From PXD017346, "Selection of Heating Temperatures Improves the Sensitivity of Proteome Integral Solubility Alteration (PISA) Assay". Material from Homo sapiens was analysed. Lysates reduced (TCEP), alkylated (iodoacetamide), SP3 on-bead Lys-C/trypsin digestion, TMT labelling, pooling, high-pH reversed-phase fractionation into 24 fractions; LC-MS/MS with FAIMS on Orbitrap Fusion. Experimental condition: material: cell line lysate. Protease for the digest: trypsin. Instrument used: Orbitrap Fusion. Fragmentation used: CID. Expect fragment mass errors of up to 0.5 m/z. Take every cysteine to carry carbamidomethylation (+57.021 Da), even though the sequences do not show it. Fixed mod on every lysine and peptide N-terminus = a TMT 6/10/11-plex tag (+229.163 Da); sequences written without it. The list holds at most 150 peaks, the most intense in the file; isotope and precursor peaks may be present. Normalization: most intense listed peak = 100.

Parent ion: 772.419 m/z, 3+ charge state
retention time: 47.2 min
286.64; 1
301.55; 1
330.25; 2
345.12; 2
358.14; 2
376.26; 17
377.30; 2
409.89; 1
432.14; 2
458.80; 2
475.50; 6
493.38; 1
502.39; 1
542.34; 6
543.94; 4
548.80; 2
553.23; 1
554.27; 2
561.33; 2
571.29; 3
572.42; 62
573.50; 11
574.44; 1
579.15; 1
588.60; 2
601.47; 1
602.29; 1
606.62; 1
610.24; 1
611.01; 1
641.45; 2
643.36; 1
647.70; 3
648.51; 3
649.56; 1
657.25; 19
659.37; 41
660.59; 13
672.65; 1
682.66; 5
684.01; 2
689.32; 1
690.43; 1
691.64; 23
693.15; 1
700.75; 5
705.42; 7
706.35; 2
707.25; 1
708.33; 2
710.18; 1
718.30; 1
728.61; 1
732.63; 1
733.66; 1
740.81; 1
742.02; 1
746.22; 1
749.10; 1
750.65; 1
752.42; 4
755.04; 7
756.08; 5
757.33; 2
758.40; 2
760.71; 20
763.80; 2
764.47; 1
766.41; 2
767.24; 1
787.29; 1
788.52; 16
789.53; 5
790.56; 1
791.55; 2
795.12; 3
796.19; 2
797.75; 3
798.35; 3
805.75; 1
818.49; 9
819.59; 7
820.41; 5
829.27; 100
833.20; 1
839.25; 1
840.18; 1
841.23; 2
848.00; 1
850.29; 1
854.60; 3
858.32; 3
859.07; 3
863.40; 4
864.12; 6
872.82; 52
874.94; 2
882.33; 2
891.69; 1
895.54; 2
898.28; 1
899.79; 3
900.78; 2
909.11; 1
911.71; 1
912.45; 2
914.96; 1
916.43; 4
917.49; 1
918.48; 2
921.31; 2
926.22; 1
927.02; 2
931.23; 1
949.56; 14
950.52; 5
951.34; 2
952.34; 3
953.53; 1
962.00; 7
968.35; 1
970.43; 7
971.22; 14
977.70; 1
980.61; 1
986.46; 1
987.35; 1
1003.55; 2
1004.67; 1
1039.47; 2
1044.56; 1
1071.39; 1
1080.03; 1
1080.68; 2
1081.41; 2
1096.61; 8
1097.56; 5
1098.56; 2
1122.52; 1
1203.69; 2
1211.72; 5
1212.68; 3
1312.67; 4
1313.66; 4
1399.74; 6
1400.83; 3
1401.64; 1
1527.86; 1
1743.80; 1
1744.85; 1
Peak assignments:
376.26  y1
377.30  y1 13C
458.80  y6++
542.34  b3
543.94  y8-H2O++
572.42  y3
573.50  y3 13C
657.25  b9++
659.37  y4
691.64  b10-H2O++
705.42  b4
706.35  b4 13C
788.52  y5
789.53  y5 13C
818.49  b5
829.27  b12++
863.40  b13-H2O++
872.82  b13++
916.43  y6
917.49  y6 13C
949.56  b6
950.52  b6 13C
1096.61  b7
1097.56  b7 13C
1211.72  b8
1212.68  b8 13C
1312.67  b9
1313.66  b9 13C
1399.74  b10
1400.83  b10 13C
Interpretation: QALYLMFDTSQESPVK
Estimated confidence: high
Close rivals: -
Formula: C99[13C]8H169N21[15N]2O31S; Calculated mass: 2314.2285 Da; Explained intensity: 62%; Backbone bonds with an ion: 12 of 15; Organism: Homo sapiens; Stretches of unproven order: Q1-L3, P14-V15